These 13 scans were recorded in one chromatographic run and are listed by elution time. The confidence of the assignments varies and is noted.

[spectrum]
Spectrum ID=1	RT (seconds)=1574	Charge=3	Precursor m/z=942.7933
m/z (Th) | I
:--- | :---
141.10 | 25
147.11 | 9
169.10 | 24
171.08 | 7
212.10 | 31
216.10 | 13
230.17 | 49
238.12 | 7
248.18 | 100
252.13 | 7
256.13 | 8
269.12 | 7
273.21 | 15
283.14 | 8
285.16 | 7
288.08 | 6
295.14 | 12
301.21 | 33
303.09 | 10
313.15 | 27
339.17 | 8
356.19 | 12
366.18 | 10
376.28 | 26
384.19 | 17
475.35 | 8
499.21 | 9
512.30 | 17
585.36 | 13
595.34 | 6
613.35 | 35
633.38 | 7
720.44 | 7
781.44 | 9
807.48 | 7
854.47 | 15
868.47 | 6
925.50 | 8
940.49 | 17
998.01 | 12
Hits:
1. [TMT6plex]-APNTPASGAN[Deamidated]GDGSM[Oxidation]SQTQSGSTVK[TMT6plex] at M+1 | 85%
Peak assignments: {"216.10": "internal-ASG", "230.17": "cleaved tag", "238.12": "internal-PAS-H2O", "256.13": "internal-PAS", "273.21": "a1+", "288.08": "internal-N[Deamidated]GD", "295.14": "internal-PNT-H2O", "301.21": "b1+", "313.15": "internal-PNT", "376.28": "y1+", "384.19": "internal-NTPA", "475.35": "y2+", "499.21": "internal-PASGAN[Deamidated]", "512.30": "b3+", "585.36": "a4+", "595.34": "b4-H2O+", "613.35": "b4+", "720.44": "y5+", "781.44": "b6+", "807.48": "y6+", "868.47": "b7+", "925.50": "b8+"}

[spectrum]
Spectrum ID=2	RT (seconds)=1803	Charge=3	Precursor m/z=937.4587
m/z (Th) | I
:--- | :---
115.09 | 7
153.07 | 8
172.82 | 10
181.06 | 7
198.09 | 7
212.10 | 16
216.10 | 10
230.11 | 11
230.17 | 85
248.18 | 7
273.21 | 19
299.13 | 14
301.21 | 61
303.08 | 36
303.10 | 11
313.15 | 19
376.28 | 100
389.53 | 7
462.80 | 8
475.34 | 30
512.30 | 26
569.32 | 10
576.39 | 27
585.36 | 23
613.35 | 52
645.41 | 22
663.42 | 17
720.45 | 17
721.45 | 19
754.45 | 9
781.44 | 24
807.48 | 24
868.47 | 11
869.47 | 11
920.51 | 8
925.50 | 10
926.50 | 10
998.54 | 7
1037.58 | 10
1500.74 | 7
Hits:
1. [TMT6plex]-APNTPASGAN[Deamidated]GDGSMSQTQ[Deamidated]SGSTVK[TMT6plex] | 45%
2. [TMT6plex]-APNTPASGAN[Deamidated]GDGSMSQTQSGSTVK[TMT6plex] at M+1 | 30%
3. [TMT6plex]-APNTPASGAN[Deamidated]GDGSMSQ[Deamidated]TQSGSTVK[TMT6plex] | 10%
4. [TMT6plex]-APNTPASGANGDGSMSQTQ[Deamidated]SGSTVK[TMT6plex] at M+1 | 5%
Peak assignments for the first candidate: {"198.09": "internal-NT-H2O", "212.10": "internal-PN", "216.10": "internal-NT", "230.11": "internal-QT", "230.17": "cleaved tag", "273.21": "a1+", "301.21": "b1+", "313.15": "internal-PNT", "376.28": "y1+", "475.34": "y2+", "512.30": "b3+", "576.39": "y3+", "585.36": "a4+", "613.35": "b4+", "645.41": "y4-H2O+", "663.42": "y4+", "720.45": "y5+", "781.44": "b6+", "807.48": "y6+", "868.47": "b7+", "869.47": "b7+ isotope", "925.50": "b8+", "926.50": "b8+ isotope"}

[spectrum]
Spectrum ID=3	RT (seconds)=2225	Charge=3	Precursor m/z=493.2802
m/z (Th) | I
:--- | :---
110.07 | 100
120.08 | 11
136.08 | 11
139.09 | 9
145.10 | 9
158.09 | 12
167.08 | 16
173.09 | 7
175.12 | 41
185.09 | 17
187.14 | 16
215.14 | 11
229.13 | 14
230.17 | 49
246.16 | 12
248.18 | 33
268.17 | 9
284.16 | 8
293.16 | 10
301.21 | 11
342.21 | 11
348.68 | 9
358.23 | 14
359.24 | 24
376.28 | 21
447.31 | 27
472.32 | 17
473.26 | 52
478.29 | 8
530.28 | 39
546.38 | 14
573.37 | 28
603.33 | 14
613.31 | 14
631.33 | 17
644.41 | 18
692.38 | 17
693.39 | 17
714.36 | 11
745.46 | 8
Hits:
1. [TMT6plex]-AGDGTTTATILAR at M+1 | 99%
Peak assignments: {"145.10": "internal-TA-CO", "158.09": "y1-NH3+", "173.09": "internal-TA", "175.12": "y1+", "187.14": "internal-TI-CO", "215.14": "internal-TI", "229.13": "y2-NH3+", "230.17": "cleaved tag", "246.16": "y2+", "301.21": "b1+", "342.21": "y3-NH3+", "358.23": "b2+", "359.24": "y3+", "472.32": "y4+", "473.26": "b3+", "530.28": "b4+", "573.37": "y5+", "603.33": "a5+", "613.31": "b5-H2O+", "631.33": "b5+", "644.41": "y6+", "714.36": "b6-H2O+", "745.46": "y7+"}

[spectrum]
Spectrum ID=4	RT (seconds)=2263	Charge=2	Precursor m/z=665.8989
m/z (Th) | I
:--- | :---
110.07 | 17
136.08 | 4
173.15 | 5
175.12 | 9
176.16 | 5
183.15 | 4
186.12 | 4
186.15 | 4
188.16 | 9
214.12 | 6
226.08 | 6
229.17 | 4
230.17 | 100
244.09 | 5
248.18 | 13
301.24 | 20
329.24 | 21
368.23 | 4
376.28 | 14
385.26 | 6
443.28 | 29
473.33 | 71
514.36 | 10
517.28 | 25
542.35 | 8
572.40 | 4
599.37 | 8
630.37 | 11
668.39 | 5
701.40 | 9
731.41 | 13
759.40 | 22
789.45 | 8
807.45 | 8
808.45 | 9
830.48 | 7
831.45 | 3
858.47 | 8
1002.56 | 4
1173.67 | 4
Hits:
1. [TMT6plex]-VNVGC[Carbamidomethyl]VPK[TMT6plex] | 99%
Peak assignments: {"186.12": "internal-NV-CO", "214.12": "internal-NV", "230.17": "cleaved tag", "301.24": "a1+", "329.24": "b1+", "376.28": "y1+", "443.28": "b2+", "473.33": "y2+", "514.36": "a3+", "542.35": "b3+", "572.40": "y3+", "599.37": "b4+", "731.41": "a5+", "759.40": "b5+", "789.45": "y5+", "830.48": "a6+", "858.47": "b6+", "1002.56": "y7+"}

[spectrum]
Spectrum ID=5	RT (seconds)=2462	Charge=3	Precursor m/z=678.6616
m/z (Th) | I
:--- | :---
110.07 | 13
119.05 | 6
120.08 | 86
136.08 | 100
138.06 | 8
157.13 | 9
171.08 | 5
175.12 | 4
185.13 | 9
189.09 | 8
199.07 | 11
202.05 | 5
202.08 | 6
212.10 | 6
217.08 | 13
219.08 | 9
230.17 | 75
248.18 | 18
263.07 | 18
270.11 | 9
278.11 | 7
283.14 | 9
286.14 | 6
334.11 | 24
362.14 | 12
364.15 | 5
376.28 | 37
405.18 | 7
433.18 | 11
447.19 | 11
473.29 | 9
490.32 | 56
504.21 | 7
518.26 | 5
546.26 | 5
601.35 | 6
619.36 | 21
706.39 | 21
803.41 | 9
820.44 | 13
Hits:
1. IAM[Oxidation]DVAASEFYNSENK[TMT6plex] | 99%
Peak assignments: {"120.08": "immonium F", "136.08": "immonium Y", "157.13": "a2+", "185.13": "b2+", "189.09": "internal-SE-CO", "199.07": "internal-SE-H2O", "202.08": "internal-NS", "217.08": "internal-SE", "219.08": "internal-AM[Oxidation]", "230.17": "cleaved tag", "263.07": "internal-M[Oxidation]D", "278.11": "internal-YN", "286.14": "internal-DVA", "334.11": "internal-AM[Oxidation]D", "362.14": "internal-M[Oxidation]DV", "364.15": "internal-SEF", "376.28": "y1+", "433.18": "internal-AM[Oxidation]DV", "447.19": "b4+", "473.29": "y2-NH3+", "490.32": "y2+", "518.26": "a5+", "546.26": "b5+", "601.35": "y3-H2O+", "619.36": "y3+", "706.39": "y4+", "803.41": "y5-NH3+", "820.44": "y5+"}

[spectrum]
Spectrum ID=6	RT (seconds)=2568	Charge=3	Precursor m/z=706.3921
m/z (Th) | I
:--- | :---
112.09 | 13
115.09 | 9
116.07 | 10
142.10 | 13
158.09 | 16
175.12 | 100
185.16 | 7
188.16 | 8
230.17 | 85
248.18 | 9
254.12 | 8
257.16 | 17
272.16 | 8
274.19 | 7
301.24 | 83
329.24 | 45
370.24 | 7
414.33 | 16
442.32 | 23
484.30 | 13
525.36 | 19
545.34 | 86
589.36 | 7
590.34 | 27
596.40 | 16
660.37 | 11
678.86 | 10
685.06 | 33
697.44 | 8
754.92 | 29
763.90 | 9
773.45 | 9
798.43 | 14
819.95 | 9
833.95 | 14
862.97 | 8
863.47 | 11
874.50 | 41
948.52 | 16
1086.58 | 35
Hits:
1. [TMT6plex]-VLM[Oxidation]ATNRPDTLDSALVR | 99%
Peak assignments: {"112.09": "immonium R-NH3", "158.09": "y1-NH3+", "175.12": "y1+", "230.17": "cleaved tag", "257.16": "y2-NH3+", "272.16": "internal-SAL", "274.19": "y2+", "301.24": "a1+", "329.24": "b1+", "370.24": "y3-NH3+", "414.33": "a2+", "442.32": "b2+", "525.36": "b3-CH4SO+", "545.34": "y5+", "589.36": "b3+", "596.40": "b4-CH4SO+", "660.37": "y6+", "678.86": "y12++", "685.06": "parent-CH4SO+++", "697.44": "b5-CH4SO+", "773.45": "y7+", "874.50": "y8+", "1086.58": "y10+"}

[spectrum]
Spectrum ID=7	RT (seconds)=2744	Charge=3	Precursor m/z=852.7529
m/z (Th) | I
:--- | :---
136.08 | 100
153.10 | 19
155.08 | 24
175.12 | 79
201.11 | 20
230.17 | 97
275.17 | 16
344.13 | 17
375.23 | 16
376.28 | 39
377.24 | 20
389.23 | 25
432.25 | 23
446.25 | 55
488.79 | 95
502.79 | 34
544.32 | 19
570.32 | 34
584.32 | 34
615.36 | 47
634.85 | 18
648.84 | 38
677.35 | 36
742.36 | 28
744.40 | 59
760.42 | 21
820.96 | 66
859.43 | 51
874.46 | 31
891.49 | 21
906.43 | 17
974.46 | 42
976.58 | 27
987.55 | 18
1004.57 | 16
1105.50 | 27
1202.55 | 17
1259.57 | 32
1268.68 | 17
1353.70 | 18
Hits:
1. [TMT6plex]-YRVENLYEGPMDDEAANAIR at M+1 | 99%
Peak assignments: {"136.08": "immonium Y", "155.08": "internal-GP", "175.12": "y1+", "230.17": "cleaved tag", "275.17": "b2++", "344.13": "internal-PMD", "389.23": "b4++", "446.25": "b5++", "502.79": "b6++", "544.32": "y5+", "584.32": "b7++", "615.36": "y6+", "648.84": "b8++", "677.35": "b9++", "744.40": "y7+", "760.42": "b4-NH3+", "859.43": "y8+", "874.46": "b5-NH3+", "891.49": "b5+", "906.43": "b13++", "974.46": "y9+", "976.58": "a6+", "987.55": "b6-NH3+", "1004.57": "b6+", "1105.50": "y10+", "1202.55": "y11+", "1259.57": "y12+", "1353.70": "b9+"}

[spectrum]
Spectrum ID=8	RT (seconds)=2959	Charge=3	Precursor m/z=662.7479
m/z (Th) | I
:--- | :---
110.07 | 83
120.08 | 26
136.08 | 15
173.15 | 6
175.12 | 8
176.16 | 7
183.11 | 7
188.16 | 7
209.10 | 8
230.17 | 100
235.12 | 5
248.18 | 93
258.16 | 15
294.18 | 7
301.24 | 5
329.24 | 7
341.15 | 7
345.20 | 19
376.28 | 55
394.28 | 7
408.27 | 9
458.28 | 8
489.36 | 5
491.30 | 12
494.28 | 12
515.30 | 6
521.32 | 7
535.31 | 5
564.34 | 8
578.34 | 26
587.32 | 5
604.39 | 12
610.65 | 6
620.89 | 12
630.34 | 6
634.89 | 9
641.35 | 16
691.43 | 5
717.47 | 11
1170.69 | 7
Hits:
1. [TMT6plex]-DLK[TMT6plex]PENILLDK[TMT6plex] at M+1 | 95%
Peak assignments: {"230.17": "cleaved tag", "294.18": "y3-NH3++", "341.15": "internal-PEN", "345.20": "b1+", "376.28": "y1+", "408.27": "b3++", "458.28": "b2+", "491.30": "y2+", "521.32": "b5++", "578.34": "b6++", "604.39": "y3+", "634.89": "b7++", "691.43": "b8++", "717.47": "y4+", "1170.69": "y8+"}

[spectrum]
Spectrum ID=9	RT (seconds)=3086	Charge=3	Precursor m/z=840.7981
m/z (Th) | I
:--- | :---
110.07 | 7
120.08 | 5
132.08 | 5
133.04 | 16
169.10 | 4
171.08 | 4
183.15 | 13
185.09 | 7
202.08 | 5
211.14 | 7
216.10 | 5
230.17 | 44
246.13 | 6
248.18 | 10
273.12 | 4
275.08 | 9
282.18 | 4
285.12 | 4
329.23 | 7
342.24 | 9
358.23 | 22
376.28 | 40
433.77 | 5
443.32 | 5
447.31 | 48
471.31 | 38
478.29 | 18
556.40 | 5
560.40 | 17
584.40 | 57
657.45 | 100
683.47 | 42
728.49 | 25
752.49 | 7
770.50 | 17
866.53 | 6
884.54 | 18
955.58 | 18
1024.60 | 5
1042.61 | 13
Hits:
1. [TMT6plex]-QLIVSNASC[Carbamidomethyl]TTNC[Carbamidomethyl]LAPLAK[TMT6plex] at M+1 | 99%
Peak assignments: {"133.04": "immonium C(cam)", "169.10": "internal-AP", "183.15": "internal-PL-CO", "202.08": "internal-SN", "211.14": "internal-PL", "216.10": "internal-TN", "230.17": "cleaved tag", "273.12": "internal-SNA", "275.08": "internal-NC[Carbamidomethyl]", "282.18": "internal-LAP", "329.23": "y4++", "358.23": "b1+", "376.28": "y1+", "443.32": "a2+", "447.31": "y2+", "471.31": "b2+", "556.40": "a3+", "560.40": "y3+", "584.40": "b3+", "657.45": "y4+", "683.47": "b4+", "728.49": "y5+", "752.49": "b5-H2O+", "770.50": "b5+", "866.53": "b6-H2O+", "884.54": "b6+", "955.58": "b7+", "1024.60": "b8-H2O+", "1042.61": "b8+"}

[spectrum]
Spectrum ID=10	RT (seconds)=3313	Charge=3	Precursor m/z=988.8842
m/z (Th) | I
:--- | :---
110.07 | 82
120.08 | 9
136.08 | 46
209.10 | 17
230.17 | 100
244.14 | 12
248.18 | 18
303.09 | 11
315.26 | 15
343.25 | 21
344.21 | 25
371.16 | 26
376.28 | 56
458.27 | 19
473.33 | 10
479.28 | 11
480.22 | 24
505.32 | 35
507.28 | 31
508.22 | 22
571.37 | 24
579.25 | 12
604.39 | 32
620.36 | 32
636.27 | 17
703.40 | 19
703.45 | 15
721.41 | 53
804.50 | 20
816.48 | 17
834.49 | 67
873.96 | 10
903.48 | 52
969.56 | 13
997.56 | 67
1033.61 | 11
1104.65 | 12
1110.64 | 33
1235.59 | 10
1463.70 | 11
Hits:
1. [TMT6plex]-NYLTLYIPGTDHAGIATQTVVEK[TMT6plex] at M+2 | 99%
Peak assignments: {"110.07": "immonium H", "136.08": "immonium Y", "209.10": "internal-HA", "230.17": "cleaved tag", "344.21": "b1+", "371.16": "internal-PGTD", "376.28": "y1+", "458.27": "y6-NH3++", "479.28": "a2+", "505.32": "y2+", "507.28": "b2+", "508.22": "internal-PGTDH", "579.25": "internal-PGTDHA", "604.39": "y3+", "620.36": "b3+", "703.40": "b4-H2O+", "703.45": "y4+", "721.41": "b4+", "804.50": "y5+", "816.48": "b5-H2O+", "834.49": "b5+", "969.56": "a6+", "997.56": "b6+", "1033.61": "y7+", "1104.65": "y8+", "1110.64": "b7+"}

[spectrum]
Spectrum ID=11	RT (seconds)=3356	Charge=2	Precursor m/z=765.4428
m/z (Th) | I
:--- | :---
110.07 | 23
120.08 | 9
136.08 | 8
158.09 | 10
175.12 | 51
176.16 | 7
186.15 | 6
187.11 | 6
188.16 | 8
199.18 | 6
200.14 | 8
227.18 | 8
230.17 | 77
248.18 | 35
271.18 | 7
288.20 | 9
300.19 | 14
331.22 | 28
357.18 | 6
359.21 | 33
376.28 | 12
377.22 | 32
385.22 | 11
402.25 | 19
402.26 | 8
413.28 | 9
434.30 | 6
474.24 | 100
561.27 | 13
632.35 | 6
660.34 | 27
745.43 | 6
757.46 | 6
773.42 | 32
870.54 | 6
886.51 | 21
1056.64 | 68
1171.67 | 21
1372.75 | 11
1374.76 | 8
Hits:
1. [TMT6plex]-EN[Deamidated]SVILLENLR | 99%
Peak assignments: {"158.09": "y1-NH3+", "175.12": "y1+", "187.11": "internal-SV", "199.18": "internal-IL-CO", "227.18": "internal-IL", "230.17": "cleaved tag", "271.18": "y2-NH3+", "288.20": "y2+", "300.19": "internal-SVI", "331.22": "a1+", "357.18": "internal-LEN", "359.21": "b1+", "385.22": "y3-NH3+", "402.25": "y3+", "413.28": "internal-SVIL", "474.24": "b2+", "561.27": "b3+", "632.35": "a4+", "660.34": "b4+", "745.43": "a5+", "757.46": "y6+", "773.42": "b5+", "870.54": "y7+", "886.51": "b6+", "1056.64": "y9+", "1171.67": "y10+"}

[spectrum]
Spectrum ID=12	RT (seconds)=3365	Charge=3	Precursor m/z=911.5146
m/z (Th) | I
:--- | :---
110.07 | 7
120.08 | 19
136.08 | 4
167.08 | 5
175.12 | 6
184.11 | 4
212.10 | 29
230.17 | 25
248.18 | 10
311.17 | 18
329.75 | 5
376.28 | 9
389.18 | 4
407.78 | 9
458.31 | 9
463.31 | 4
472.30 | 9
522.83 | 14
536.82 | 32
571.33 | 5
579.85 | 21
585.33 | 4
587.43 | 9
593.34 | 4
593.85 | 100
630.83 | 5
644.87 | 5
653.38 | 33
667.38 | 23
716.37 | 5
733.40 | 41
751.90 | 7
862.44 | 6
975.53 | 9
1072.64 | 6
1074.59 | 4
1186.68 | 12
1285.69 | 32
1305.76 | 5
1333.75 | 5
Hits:
1. [TMT6plex]-K[TMT6plex]VQEENFIPNVIEPSFGIGR at M+1 | 99%
Peak assignments: {"120.08": "immonium F", "175.12": "y1+", "184.11": "internal-PN-CO", "212.10": "internal-PN", "230.17": "cleaved tag", "311.17": "internal-PNV", "389.18": "internal-PSFG", "407.78": "b3++", "472.30": "b4++", "536.82": "b5++", "585.33": "b6-NH3++", "587.43": "b1+", "593.85": "b6++", "667.38": "b7++", "716.37": "y7-NH3+", "733.40": "y7+", "862.44": "y8+", "975.53": "y9+", "1072.64": "b5+", "1074.59": "y10+", "1186.68": "b6+", "1285.69": "y12+", "1305.76": "a7+", "1333.75": "b7+"}

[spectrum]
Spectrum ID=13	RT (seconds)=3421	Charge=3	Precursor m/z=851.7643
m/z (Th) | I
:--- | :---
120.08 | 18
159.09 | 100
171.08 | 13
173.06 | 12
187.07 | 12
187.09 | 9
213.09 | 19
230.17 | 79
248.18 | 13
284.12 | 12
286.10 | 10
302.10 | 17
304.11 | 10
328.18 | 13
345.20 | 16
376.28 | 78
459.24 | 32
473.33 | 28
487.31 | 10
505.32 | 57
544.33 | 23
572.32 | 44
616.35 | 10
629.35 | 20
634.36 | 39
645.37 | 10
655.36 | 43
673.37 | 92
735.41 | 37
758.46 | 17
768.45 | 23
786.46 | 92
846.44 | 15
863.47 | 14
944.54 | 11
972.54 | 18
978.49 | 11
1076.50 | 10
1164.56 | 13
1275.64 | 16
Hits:
1. [TMT6plex]-DNLTLWTSDLQ[Deamidated]GDQTEEK[TMT6plex] at M+1 | 90%
Peak assignments: {"159.09": "immonium W", "173.06": "internal-GD", "187.07": "internal-Q[Deamidated]G", "230.17": "cleaved tag", "286.10": "internal-TSD-H2O", "302.10": "internal-Q[Deamidated]GD", "304.11": "internal-TSD", "345.20": "b1+", "376.28": "y1+", "459.24": "b2+", "487.31": "y2-H2O+", "505.32": "y2+", "544.33": "a3+", "572.32": "b3+", "616.35": "y3-H2O+", "634.36": "y3+", "645.37": "a4+", "655.36": "b4-H2O+", "673.37": "b4+", "735.41": "y4+", "758.46": "a5+", "768.45": "b5-H2O+", "786.46": "b5+", "846.44": "y5-NH3+", "863.47": "y5+", "944.54": "a6+", "972.54": "b6+", "978.49": "y6+", "1164.56": "y8+", "1275.64": "b9+"}

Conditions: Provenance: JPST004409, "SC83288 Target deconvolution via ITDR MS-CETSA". Taxonomy: Plasmodium falciparum. Live parasite cells treated with SC83288 dose series or DMSO, heat challenged, soluble proteins digested, TMT labelled (DMSO TMT131, highest dose TMT126), pooled, high-pH reversed-phase fractionated into 20 fractions, analysed on Q Exactive. Recorded for this sample: run type: fraction series; material: live cells; treatment: SC83288 dose series and vehicle (DMSO); thermal challenge temperature: 37 °C; TMT channels: 10-point SC83288 concentration range and DMSO; fraction: 8. Digestion of the proteins employed trypsin. Measured on Q Exactive (HCD).